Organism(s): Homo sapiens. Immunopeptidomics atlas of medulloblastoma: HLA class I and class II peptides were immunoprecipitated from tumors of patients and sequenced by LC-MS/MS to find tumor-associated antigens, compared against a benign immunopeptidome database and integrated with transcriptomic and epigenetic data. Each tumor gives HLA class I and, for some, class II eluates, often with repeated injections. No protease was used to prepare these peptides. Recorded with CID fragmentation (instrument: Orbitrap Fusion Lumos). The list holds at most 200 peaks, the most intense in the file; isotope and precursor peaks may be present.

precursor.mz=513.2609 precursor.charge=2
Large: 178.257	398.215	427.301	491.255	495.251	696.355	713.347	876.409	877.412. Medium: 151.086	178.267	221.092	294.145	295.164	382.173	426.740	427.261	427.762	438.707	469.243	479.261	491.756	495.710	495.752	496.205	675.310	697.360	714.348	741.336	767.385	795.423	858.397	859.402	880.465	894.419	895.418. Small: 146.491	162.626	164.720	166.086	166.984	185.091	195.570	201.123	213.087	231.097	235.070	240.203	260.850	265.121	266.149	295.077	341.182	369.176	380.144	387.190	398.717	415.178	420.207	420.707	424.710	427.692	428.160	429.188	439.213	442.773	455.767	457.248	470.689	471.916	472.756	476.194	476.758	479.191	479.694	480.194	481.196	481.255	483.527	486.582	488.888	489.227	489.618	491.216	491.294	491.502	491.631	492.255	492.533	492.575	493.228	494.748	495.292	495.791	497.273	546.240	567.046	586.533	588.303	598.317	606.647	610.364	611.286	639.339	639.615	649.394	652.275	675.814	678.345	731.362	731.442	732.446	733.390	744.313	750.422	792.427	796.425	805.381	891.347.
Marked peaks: y2 295.164, y5 639.339, y6 696.355, y7 795.423, y7++ 398.215, b2 231.097, b4 387.190, b7 731.362, b8 894.419, y4-H2O 493.228, y6-H2O 678.345, b2-H2O 213.087, b4-H2O 369.176, b5-H2O 497.273, b6-H2O 598.317, b7-H2O 713.347, b8-H2O 876.409, b8-H2O++ 438.707, internal TDY 380.144, y7++ iso1 398.717, b8-H2O++ iso1 439.213, y6 iso1 697.360, b7-H2O iso1 714.348, y7 iso1 796.425, b8-H2O iso1 877.412, b8 iso1 895.418
First choice: ETVGKTDYI
Confidence: 0.99
Not ruled out: nothing close
Formula: C45H72N10O17
Calculated monoisotopic mass: 1024.5077 Da
Share of listed intensity explained: 39%
Cleavages seen: 5 of 8
Taxon: Homo sapiens
Order not shown by the fragments: E1-T2, K5-D7